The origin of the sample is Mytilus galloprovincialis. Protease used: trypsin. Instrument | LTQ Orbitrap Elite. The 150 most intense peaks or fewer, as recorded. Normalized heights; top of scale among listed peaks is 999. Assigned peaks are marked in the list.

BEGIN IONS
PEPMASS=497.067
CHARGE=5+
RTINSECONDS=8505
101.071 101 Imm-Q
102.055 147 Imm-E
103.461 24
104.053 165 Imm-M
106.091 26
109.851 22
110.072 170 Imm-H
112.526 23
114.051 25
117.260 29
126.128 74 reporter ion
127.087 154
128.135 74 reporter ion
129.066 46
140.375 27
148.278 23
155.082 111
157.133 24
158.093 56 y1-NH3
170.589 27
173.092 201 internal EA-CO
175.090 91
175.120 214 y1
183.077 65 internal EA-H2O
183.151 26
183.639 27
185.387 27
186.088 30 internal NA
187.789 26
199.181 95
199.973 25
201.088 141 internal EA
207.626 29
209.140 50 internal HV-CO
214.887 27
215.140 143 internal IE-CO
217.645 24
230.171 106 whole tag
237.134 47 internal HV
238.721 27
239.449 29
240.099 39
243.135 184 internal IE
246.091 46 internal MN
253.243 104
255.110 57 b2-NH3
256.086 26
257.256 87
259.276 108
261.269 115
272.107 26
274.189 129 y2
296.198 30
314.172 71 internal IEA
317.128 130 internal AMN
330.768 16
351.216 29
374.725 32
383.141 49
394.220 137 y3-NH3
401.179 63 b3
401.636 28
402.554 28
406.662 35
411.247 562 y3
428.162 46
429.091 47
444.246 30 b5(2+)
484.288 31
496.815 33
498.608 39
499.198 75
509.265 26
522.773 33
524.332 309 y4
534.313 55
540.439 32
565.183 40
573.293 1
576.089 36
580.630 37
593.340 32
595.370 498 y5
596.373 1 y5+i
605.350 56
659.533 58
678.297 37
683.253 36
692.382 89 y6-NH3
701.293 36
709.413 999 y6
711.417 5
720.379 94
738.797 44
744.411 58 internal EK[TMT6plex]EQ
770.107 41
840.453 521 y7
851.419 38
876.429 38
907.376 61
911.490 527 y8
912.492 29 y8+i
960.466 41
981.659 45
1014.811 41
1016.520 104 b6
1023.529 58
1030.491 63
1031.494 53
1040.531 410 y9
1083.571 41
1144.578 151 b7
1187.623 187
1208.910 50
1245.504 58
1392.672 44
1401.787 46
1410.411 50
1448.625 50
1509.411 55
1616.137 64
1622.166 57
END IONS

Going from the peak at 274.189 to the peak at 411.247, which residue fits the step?
The interval measures 137.058 and matches histidine (H), residue mass 137.059.

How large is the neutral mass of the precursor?
2480.299 Da; that is (m/z − 1.00728) times 5.

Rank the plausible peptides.
DREEK[TMT6plex]EQALIEAMNAIHVR
ID confidence: 99%

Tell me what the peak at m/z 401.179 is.
m/z 401.179: b3, the first 3 residues (DRE), charge 1+.